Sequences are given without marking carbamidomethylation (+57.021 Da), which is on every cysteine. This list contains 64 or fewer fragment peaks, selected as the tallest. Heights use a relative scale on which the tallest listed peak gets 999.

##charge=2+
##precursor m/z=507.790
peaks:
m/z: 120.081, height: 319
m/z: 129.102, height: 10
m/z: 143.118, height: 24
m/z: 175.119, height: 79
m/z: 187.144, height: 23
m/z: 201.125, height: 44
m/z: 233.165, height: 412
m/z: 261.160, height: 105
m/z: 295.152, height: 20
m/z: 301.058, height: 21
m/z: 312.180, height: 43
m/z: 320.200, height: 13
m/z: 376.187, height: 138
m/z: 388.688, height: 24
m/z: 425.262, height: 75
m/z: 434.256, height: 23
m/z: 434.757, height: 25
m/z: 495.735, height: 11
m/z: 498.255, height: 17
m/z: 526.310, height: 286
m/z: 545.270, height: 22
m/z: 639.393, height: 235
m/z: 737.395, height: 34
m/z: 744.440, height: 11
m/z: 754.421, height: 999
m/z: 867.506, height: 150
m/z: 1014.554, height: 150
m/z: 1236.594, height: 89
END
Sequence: FLDITLHR (confident)
Formula: C47H75N13O12
Calculated mass: 1013.5658 Da
Intensity explained: 87%
Residues the ladder does not order: none
Fragment matches:
- 120.081: Imm-F
- 175.119: y(1)
- 233.165: a(2)
- 261.160: b(2)
- 295.152: y(2)-NH3
- 312.180: y(2)
- 320.200: y(5)++
- 376.187: b(3)
- 425.262: y(3)
- 434.256: y(7)++
- 434.757: y(7)++ M+1
- 526.310: y(4)
- 639.393: y(5)
- 737.395: y(6)-NH3
- 754.421: y(6)
- 867.506: y(7)

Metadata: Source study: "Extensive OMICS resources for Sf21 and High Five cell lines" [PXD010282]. Species in the dataset: Spodoptera frugiperda and Trichoplusia ni. Sample details: strain: High Five; material: cells; extract: tryptic peptides, high pH reversed-phase prefractionated; method: MaxQuant Andromeda peak list, HCD FTMS. Protease for the digest: trypsin. Charge deconvolution was applied to those fragments whose charge was readable.